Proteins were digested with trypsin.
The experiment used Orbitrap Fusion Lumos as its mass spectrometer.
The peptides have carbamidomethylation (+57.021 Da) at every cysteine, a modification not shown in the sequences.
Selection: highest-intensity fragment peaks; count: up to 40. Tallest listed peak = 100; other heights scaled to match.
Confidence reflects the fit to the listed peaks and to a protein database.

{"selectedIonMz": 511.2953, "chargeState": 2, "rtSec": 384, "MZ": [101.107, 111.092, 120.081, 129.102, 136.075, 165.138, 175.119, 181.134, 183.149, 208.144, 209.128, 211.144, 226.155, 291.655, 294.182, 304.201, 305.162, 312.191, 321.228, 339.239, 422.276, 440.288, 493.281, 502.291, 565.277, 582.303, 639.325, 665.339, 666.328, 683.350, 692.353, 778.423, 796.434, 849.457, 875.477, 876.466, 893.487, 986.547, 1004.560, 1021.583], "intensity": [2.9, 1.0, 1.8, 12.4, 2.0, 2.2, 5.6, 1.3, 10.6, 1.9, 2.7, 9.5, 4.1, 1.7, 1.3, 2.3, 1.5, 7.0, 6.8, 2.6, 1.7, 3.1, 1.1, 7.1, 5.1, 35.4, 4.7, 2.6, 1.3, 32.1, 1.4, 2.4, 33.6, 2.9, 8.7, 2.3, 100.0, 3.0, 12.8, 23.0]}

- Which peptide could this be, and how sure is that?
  {"KPLTPYFR": 0.99}

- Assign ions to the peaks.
  101.107: a_1; 120.081: immonium F; 136.075: immonium Y; 175.119: y_1; 183.149: internal PL-CO; 208.144: b_2-H2O; 209.128: b_2-NH3; 211.144: internal PL; 226.155: b_2; 291.655: y_4^2; 294.182: internal PLT-H2O; 305.162: y_2-NH3; 312.191: internal PLT; 321.228: b_3-H2O; 339.239: b_3; 422.276: b_4-H2O; 440.288: b_4; 502.291: precursor-H2O^2; 565.277: y_4-NH3; 582.303: y_4; 665.339: y_5-H2O; 666.328: y_5-NH3; 683.350: y_5; 778.423: y_6-H2O; 796.434: y_6; 875.477: y_7-H2O; 876.466: y_7-NH3; 893.487: y_7; 1021.583: precursor

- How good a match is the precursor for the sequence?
  The calculated value is m/z 511.2951, and the resulting error is +0.4 ppm.

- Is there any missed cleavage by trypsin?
  None present.

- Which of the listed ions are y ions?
  y1, y4, y5, y6 and y7.

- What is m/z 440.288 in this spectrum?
  The signal at m/z 440.288 corresponds to b_4, namely the first 4 residues (KPLT), charge 1+.